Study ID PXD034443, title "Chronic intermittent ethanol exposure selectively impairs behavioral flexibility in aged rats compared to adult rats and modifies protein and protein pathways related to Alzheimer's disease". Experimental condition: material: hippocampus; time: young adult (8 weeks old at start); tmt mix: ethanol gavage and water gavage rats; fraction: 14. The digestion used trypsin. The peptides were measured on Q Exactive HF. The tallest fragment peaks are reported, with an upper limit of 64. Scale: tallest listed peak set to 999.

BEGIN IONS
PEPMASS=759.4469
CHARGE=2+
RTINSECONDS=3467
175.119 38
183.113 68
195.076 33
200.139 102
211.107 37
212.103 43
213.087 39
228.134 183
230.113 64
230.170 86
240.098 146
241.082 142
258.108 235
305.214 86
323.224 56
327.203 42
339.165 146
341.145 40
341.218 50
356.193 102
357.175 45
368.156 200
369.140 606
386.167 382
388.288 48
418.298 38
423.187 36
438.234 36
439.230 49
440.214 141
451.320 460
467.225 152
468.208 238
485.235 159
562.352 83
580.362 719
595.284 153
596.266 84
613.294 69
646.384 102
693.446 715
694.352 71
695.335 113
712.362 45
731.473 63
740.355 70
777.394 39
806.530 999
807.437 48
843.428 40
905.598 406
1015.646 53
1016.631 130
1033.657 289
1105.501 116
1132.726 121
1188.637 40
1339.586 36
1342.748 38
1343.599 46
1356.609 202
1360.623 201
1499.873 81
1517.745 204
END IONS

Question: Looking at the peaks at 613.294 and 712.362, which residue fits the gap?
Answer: Gap 99.068: valine (V), residue mass 99.068.

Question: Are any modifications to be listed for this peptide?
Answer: Yes - a TMTpro tag on K10.

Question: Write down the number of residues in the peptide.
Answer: 10 residues.

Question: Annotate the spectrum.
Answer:
- internal QV-28, 200.139
- internal QV, 228.134
- a2, 230.113
- b2-18, 240.098
- b2-17, 241.082
- b2, 258.108
- cleaved tag, 305.214
- internal VQV, 327.203
- internal EQV-18, 339.165
- internal QVL, 341.218
- internal QVQ, 356.193
- internal EQV, 357.175
- b3-18, 368.156
- b3-17, 369.140
- b3, 386.167
- y1, 451.320
- b4-18, 467.225
- b4-17, 468.208
- b4, 485.235
- y2-18, 562.352
- y2, 580.362
- b5-18, 595.284
- b5-17, 596.266
- b5, 613.294
- y3, 693.446
- b6-18, 694.352
- b6-17, 695.335
- b6, 712.362
- y4, 806.530
- b7-18, 807.437
- y5, 905.598
- y6-18, 1015.646
- y6-17, 1016.631
- y6, 1033.657
- y7, 1132.726

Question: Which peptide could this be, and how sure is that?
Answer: QEQVQVLIEK(+304.21) (99%)

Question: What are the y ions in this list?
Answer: y1, y2, y3, y4, y5, y6 and y7.

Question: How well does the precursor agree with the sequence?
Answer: By calculation the m/z is 759.4466, which means an error of +0.5 ppm.

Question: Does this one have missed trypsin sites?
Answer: The peptide contains none.

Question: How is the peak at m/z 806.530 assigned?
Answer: For m/z 806.530, the assignment is y4: the last 4 residues (LIEK), charge 1+.